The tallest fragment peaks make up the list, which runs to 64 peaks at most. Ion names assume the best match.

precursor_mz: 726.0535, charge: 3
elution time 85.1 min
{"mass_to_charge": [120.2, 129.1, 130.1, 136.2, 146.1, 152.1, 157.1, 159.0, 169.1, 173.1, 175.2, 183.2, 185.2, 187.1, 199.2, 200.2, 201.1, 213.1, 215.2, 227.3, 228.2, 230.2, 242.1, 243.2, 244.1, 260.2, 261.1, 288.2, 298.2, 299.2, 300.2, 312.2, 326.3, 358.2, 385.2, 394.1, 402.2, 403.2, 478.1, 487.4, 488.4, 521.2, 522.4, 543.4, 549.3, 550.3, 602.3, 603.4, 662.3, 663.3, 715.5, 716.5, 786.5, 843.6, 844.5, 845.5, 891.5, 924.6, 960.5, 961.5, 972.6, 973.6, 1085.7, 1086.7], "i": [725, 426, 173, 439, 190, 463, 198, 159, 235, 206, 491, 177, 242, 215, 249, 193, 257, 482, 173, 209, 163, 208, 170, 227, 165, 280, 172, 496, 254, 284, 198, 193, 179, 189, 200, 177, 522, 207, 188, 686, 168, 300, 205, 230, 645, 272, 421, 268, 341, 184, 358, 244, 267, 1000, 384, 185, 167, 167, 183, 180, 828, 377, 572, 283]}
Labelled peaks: 843.6 = y(8)+; 972.6 = y(9)+; 120.2 = immonium F; 487.4 = y(4)+; 549.3 = b(4)+; 1085.7 = y(10)+; 402.2 = b(3)+; 288.2 = b(2)+; 175.2 = y(1)+; 152.1 = y(2)++; 602.3 = y(5)+; 844.5 = y(8)+ isotope; 973.6 = y(9)+ isotope; 715.5 = y(6)+; 662.3 = b(5)+; 1086.7 = y(10)+ isotope; 260.2 = a(2)+; 550.3 = b(4)+ isotope; 786.5 = y(7)+; 543.4 = y(10)++ or y(15)+++; 385.2 = b(3)-NH3+; 157.1 = y(1)-H2O+; 146.1 = a(1)+; 358.2 = y(6)++; 663.3 = b(5)+ isotope; 960.5 = b(8)-H2O+; 488.4 = y(4)+ isotope; 891.5 = b(7)+
Assignment: (+26.02)-FNNFINDSLLEGAIDALKR
Certainty: 90%
Monoisotopic mass: 2175.1324 Da | Precursor mass error: +2.9 ppm | Explained intensity: 58% | Backbone bonds with an ion: 14 of 18 | Source protein: 6,7-dimethyl-8-ribityllumazine synthase (ribH, P61717) | Residues: 22-40 | Organism: Escherichia coli

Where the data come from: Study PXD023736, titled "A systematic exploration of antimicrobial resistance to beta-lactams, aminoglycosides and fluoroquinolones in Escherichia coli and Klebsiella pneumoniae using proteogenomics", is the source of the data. The sample material stems from Escherichia coli. Conditions of this sample: material: cell pellet; medium: Mueller-Hinton II broth; time: overnight culture. Enzyme: trypsin. The measurements used Orbitrap Fusion Lumos as the mass spectrometer and HCD for fragmentation. Fragment masses are of low resolution, good to about 0.5 m/z.